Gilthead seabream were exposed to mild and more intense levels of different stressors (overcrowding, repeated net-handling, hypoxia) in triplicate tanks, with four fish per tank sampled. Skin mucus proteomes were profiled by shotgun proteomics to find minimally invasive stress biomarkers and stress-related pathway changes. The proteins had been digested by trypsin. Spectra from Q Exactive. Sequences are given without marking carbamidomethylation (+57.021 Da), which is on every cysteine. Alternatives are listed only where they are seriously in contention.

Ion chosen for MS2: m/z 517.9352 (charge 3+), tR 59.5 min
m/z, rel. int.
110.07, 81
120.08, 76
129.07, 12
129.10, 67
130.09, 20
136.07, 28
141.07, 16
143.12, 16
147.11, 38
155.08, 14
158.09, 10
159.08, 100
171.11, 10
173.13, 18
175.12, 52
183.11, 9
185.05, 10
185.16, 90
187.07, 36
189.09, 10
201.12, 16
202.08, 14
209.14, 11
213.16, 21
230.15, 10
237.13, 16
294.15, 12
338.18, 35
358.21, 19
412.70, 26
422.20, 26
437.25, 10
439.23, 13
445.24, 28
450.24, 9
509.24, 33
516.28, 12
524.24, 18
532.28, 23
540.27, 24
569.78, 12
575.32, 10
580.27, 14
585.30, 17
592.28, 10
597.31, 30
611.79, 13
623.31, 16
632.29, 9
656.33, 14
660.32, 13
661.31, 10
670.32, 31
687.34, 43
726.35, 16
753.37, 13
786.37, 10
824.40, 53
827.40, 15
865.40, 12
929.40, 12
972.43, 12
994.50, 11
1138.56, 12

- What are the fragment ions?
  y1 +R at 175.12; y3 +YT at 439.23; y4 +T at 540.27; y5 +F at 687.34; y6 +H at 824.40; y6(2+) at 412.70; y8 +GI at 994.50; y10 +GS at 1138.56; y10(2+) at 569.78; y12(2+) +SN at 670.32; b2 +IV at 213.16; y1-17 at 158.09; y3-17 at 422.20; y12-18(2+) at 661.31; a2 at 185.16; int GI-28 at 143.12; int GI at 171.11; int SN at 202.08; immonium H at 110.07; immonium F at 120.08; immonium Y at 136.07

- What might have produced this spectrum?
  IVSNGSGIHFTYTR (almost certain)

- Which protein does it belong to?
  Heterogeneous nuclear ribonucleoprotein H1 (hnrnph1, A0A671U8X9), residues 31 to 44.

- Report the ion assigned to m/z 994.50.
  m/z 994.50, ion y8, the last 8 residues (GIHFTYTR), charge 1+.